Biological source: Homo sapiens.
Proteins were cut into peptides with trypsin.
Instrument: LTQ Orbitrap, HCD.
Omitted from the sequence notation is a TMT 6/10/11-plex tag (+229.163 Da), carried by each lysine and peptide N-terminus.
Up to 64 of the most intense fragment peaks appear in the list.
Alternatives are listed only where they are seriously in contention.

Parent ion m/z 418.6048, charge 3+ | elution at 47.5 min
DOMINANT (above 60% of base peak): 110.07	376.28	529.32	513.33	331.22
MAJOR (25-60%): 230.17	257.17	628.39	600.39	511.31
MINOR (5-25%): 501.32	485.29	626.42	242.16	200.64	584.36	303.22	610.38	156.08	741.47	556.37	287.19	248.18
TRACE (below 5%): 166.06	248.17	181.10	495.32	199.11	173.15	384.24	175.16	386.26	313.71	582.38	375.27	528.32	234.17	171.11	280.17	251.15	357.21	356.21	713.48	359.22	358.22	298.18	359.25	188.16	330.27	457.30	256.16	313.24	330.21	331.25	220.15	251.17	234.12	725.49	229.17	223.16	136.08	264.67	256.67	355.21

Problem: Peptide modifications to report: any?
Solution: Negative.

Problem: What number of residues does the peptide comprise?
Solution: The peptide is 7 residues long.

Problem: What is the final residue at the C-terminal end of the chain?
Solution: The residue is lysine (K).

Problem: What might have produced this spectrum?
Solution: TPTVIHK
Certainty: 0.99

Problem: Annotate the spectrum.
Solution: 376.28 (y1+), 513.33 (y2+), 257.17 (y2++), 626.42 (y3+), 313.71 (y3++), 725.49 (y4+), 331.22 (b1+), 529.32 (b3+), 628.39 (b4+), 741.47 (b5+), 359.25 (y1-NH3+), 495.32 (y2-H2O+), 511.31 (b3-H2O+), 610.38 (b4-H2O+), 303.22 (a1+), 501.32 (a3+), 600.39 (a4+), 713.48 (a5+), 171.11 (internal-PT-CO), 181.10 (internal-PT-H2O), 199.11 (internal-PT), 223.16 (internal-IH-CO), 251.15 (internal-IH), 280.17 (internal-PTV-H2O), 298.18 (internal-PTV), 110.07 (imm(H)), 230.17 (tag ion)

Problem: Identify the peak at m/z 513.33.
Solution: At m/z 513.33 the ion is y2+, which denotes the last 2 residues (HK), charge 1+.

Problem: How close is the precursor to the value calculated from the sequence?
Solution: A theoretical m/z of 418.6042 puts the error at +1.3 ppm.

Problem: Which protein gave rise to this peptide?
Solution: GTP-binding protein 4 (GTPBP4, Q9BZE4), residues 30 to 36.

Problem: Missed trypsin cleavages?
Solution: No missed cleavages.